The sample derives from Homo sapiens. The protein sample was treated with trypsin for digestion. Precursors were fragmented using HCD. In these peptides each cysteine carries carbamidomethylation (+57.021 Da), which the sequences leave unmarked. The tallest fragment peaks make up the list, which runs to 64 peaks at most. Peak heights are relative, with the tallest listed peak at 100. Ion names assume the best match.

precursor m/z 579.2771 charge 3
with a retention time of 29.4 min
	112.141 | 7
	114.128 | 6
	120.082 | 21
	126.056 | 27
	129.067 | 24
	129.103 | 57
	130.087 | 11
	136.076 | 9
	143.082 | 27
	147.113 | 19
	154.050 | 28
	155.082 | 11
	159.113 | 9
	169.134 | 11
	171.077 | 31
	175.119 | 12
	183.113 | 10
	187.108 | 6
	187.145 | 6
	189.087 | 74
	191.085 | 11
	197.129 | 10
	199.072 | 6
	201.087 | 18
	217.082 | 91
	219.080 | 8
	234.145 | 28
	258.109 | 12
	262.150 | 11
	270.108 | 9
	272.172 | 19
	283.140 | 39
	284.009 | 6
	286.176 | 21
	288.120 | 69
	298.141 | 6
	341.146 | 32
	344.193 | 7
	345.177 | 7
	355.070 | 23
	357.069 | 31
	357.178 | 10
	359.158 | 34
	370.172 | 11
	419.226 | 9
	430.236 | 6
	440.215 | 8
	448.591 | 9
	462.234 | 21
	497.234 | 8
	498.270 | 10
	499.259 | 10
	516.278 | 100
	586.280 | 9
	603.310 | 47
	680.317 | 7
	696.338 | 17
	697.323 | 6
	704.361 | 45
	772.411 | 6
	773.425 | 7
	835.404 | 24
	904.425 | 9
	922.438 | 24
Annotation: y1 +K at 147.11, y2 +S at 234.15, y4 +GQ at 419.23, y5 +P at 516.28, y6 +S at 603.31, y7 +T at 704.36, y8 +M at 835.40, y9 +S at 922.44, b2 +SE at 217.08, b3 +A at 288.12, b4 +A at 359.16, b7 +VGA at 586.28, y1-18 at 129.10, y1-17 at 130.09, y3-18 at 344.19, y3-17 at 345.18, y5-18 at 498.27, y5-17 at 499.26, y9-18 at 904.43, b2-18 at 199.07, b3-18 at 270.11, b4-18 at 341.15, b5-18 at 440.22, b6-18 at 497.23, b8-18 at 697.32, a2 at 189.09, int GA at 129.07, int AA at 143.08, int PG at 155.08, int VS-28 at 159.11, int VS at 187.11, int SM-28 at 191.09, int EA at 201.09, int SM at 219.08, int GAE at 258.11, int PGQ at 283.14, int VGAE at 357.18, int SPGQ at 370.17
ID: SEAAVGAEVSMTSPGQSK
Assignment confidence: near certain, 99%
Modified residues: none | Theoretical neutral mass: 1734.8094 Da | Explained intensity: 72% | Protein match: Dual specificity tyrosine-phosphorylation-regulated kinase 4 (DYRK4, Q9NR20) | Position in protein: 489-506 | Taxon: Homo sapiens | Stretches of unproven order: S1-E2, V5-A7, E8-V9, G15-Q16